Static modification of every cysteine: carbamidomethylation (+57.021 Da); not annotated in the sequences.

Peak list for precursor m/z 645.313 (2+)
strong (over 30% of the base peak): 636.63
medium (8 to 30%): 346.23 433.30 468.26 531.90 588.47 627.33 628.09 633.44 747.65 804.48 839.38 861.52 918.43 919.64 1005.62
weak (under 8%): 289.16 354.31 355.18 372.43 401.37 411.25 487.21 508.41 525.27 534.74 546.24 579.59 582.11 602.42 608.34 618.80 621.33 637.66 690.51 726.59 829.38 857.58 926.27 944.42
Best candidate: GGLGSGGGGGSISGGGR - 99%
Formula: C49H84N20O21
Explained intensity: 77%
Bonds covered: 13 of 16
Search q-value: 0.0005
Source protein: Uncharacterized protein (NPIL_72661, A0A8X6MMH5)
Residues: 995-1011
Protein's organism: Nephila pilipes
Peptide ends: one end was not made by the enzyme
Residues whose order the peaks leave open: G15-R17
Ion assignments:
* 636.63 = prec-H2O++
* 433.30 = y5+
* 861.52 = y11+
* 531.90 = y14++
* 918.43 = y12+
* 588.47 = y15++
* 804.48 = y10+
* 839.38 = b12-H2O+
* 747.65 = y9+
* 633.44 = y7+
* 346.23 = y4+
* 468.26 = b7-H2O+
* 1005.62 = y13+
* 525.27 = b8-H2O+
* 546.24 = y6+
* 690.51 = y8+
* 944.42 = b13+
* 401.37 = a6+
* 354.31 = b5-H2O+
* 411.25 = b6-H2O+
* 857.58 = b12+
* 372.43 = b5+
* 289.16 = y3+
* 726.59 = b11-H2O+

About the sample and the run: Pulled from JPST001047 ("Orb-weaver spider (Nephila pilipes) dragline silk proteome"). This sample is of Nephila pilipes origin. Sample details: material: dragline silk. Protein digestion was performed with trypsin. The spectra were recorded on LTQ Orbitrap. MS2 resolution: low (0.5 m/z tolerance).